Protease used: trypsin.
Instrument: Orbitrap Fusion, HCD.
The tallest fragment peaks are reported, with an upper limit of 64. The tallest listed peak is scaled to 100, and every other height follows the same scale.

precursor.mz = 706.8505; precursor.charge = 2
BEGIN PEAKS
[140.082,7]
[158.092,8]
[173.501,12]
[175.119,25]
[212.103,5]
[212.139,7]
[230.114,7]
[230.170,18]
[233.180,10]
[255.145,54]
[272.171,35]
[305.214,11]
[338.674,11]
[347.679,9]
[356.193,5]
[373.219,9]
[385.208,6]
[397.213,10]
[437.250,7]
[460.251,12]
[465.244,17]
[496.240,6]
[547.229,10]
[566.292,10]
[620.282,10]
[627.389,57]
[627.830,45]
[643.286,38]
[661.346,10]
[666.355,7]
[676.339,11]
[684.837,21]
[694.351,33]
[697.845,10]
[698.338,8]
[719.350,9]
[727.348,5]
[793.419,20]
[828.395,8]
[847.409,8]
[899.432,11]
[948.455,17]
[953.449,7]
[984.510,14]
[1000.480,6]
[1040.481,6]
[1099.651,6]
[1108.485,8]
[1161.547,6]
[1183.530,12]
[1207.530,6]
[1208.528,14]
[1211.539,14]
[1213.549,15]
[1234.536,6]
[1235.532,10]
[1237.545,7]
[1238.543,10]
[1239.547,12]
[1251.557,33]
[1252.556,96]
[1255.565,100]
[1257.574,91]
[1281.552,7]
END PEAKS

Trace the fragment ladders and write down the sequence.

Precursor at m/z 706.8505 and 2+, hence neutral mass 1411.686 Da.

y ions, from the C-terminus, starting at water plus a proton (19.018):
y1 175.119: +156.101 = R
y2 272.171: +97.052 = P
y3 373.219: +101.048 = T
y4 460.251: +87.032 = S
y5 620.282: +160.031 = C(+57.02)
y6 719.350: +99.068 = V
y7 847.409: +128.059 = Q
y8 948.455: +101.046 = T
Beyond the last y ion, up to the whole peptide (MH+): 464.24 = C(+57.02) with the terminal +304.21

b-ion series, N-terminus onward, starting at 1.007 (a proton):
b1 465.244: +464.237 = C(+57.02) with the terminal +304.21
b2 566.292: +101.048 = T
b3 694.351: +128.059 = Q
b4 793.419: +99.068 = V
b5 953.449: +160.030 = C(+57.02)
b6 1040.481: +87.032 = S
From the last b ion to the whole peptide (MH+, less water): 354.20 = a stretch of undetermined residues

The match is the peptide [TMTpro]-C[Carbamidomethyl]TQVC[Carbamidomethyl]STPR. Its calculated mass is 1411.687 Da.

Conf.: 0.99
Labelled peaks: 158.092 [y1-NH3]; 175.119 [y1]; 255.145 [y2-NH3]; 272.171 [y2]; 305.214 [intact tag]; 356.193 [y3-NH3]; 373.219 [y3]; 437.250 [a1]; 460.251 [y4]; 465.244 [b1]; 566.292 [b2]; 620.282 [y5]; 666.355 [a3]; 676.339 [b3-H2O]; 694.351 [b3]; 697.845 [prec-H2O^2]; 698.338 [prec-NH3^2]; 719.350 [y6]; 793.419 [b4]; 847.409 [y7]; 948.455 [y8]; 953.449 [b5]; 1040.481 [b6]